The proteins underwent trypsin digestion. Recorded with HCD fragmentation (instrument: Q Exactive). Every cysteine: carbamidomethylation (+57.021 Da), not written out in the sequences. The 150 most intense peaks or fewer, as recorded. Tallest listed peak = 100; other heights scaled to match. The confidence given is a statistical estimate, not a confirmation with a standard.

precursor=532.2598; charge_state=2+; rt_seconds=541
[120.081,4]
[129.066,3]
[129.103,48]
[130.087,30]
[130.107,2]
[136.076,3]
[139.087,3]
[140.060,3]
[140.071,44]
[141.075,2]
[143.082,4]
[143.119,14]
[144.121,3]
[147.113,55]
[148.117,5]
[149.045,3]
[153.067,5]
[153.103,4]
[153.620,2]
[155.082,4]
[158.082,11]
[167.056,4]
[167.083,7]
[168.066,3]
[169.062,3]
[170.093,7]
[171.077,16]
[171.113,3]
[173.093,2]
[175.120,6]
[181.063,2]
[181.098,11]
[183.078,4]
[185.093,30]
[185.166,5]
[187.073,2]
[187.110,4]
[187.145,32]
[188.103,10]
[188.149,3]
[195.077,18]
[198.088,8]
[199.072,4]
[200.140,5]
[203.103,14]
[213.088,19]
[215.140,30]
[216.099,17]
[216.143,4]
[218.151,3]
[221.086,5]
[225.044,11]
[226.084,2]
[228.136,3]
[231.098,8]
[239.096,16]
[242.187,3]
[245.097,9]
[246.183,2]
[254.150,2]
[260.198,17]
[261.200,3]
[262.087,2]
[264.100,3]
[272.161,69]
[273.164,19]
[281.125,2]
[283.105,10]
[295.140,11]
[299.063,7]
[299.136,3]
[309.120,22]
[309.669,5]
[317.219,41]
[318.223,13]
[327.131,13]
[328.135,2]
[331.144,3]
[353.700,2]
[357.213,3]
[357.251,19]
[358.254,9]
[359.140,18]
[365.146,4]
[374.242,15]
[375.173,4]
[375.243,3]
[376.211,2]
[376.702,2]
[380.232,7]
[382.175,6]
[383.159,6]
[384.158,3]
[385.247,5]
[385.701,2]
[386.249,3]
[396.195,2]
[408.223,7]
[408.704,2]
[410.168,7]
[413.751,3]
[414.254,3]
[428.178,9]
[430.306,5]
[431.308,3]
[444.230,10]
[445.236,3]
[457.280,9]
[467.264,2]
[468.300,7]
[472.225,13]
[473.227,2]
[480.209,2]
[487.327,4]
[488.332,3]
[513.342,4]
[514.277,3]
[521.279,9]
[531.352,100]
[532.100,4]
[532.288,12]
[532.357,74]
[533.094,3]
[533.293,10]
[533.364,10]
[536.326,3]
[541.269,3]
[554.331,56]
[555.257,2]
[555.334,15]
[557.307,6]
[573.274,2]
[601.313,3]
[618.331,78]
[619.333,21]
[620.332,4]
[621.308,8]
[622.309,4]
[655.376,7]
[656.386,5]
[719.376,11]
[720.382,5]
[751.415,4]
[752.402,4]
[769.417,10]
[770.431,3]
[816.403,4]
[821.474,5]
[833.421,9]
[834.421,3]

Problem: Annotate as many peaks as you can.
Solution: 147.113 y1, 260.198 y2, 374.242 y3, 521.279 y4, 618.331 y5, 309.669 y5^2, 719.376 y6, 833.421 y7, 231.098 b2, 129.103 y1-H2O, 130.087 y1-NH3, 242.187 y2-H2O, 357.213 y3-NH3, 457.280 y4-CH4SO, 554.331 y5-CH4SO, 655.376 y6-CH4SO, 769.417 y7-CH4SO, 408.704 y7-NH3^2, 213.088 b2-H2O, 327.131 b3-H2O, 428.178 b4-H2O, 203.103 a2, 359.140 PM(+15.99)N internal, 375.173 M(+15.99)NI internal, 472.225 PM(+15.99)NI internal, 130.107 y1-H2O isotope, 148.117 y1 isotope, 261.200 y2 isotope, 328.135 b3-H2O isotope, 375.243 y3 isotope, 473.227 PM(+15.99)NI internal isotope, 555.334 y5-CH4SO isotope, 619.333 y5 isotope, 620.332 y5 2nd isotope, 720.382 y6 isotope, 834.421 y7 isotope

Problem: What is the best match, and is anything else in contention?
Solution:
1. ETNTPM(+15.99)NIK (prob. 99%)

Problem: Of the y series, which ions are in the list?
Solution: y1, y2, y3, y4, y5, y6 and y7.

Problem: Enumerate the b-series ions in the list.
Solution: b2.